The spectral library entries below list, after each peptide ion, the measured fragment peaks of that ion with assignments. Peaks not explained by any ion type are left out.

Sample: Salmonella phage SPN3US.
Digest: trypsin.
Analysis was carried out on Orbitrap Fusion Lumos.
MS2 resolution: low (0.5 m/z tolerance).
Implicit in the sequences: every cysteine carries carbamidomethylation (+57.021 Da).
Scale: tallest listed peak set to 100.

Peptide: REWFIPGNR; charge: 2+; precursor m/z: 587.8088
* 129.12 (24) a_1
* 157.14 (32) y_1-H2O
* 175.13 (47) y_1
* 269.11 (13) b_2-NH3
* 286.14 (13) b_2
* 443.21 (23) y_4
* 579.16 (100) prec-H2O 2+
* 601.23 (13) b_4-H2O
* 619.26 (16) b_4
* 704.32 (18) a_5
* 732.32 (24) b_5
* 889.39 (16) y_7
* 1000.44 (16) b_8
* 1018.41 (18) y_8
Confidence: 99%

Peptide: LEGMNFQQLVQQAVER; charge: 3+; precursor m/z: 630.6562
* 120.18 (34) immonium F
* 175.18 (25) y_1
* 215.18 (36) a_2
* 243.22 (23) b_2
* 300.19 (20) b_3
* 304.17 (17) y_2
* 403.19 (24) y_3
* 431.22 (17) b_4
* 474.33 (50) y_4
* 475.24 (16) y_4 13C
* 545.25 (17) b_5
* 602.29 (50) y_5
* 603.26 (25) y_5 13C
* 713.34 (27) y_6-NH3
* 730.34 (100) y_6
* 731.33 (53) y_6 13C
* 803.31 (14) b_7-NH3
* 829.37 (48) y_7
* 830.39 (21) y_7 13C
* 942.49 (17) y_8
* 948.31 (24) b_8
* 949.34 (15) b_8 13C
Confidence: 99%